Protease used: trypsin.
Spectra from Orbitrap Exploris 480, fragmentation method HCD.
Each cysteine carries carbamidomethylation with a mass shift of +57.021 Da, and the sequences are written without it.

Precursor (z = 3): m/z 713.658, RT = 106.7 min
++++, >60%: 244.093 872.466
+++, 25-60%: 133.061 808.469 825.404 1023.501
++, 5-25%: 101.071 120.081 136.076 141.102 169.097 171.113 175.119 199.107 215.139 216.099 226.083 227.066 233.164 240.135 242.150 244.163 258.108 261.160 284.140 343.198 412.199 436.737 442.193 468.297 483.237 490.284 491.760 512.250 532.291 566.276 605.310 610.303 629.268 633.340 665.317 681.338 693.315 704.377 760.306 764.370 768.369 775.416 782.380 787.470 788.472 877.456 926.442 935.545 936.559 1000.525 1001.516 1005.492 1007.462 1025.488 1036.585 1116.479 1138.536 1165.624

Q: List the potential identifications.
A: DASHFAMLQDPTGYDAMIR (prob. 0.99)

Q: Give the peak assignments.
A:
mz,ion
101.071,Q immonium
120.081,F immonium
136.076,Y immonium
175.119,y1
442.193,int. QDPT
490.284,y4
512.250,y9++
605.310,y5
629.268,b6
681.338,y12-H2O++
760.306,b7
768.369,y6
782.380,y14-H2O++
825.404,y7
926.442,y8
1005.492,y9-H2O
1023.501,y9
1116.479,b10
1138.536,y10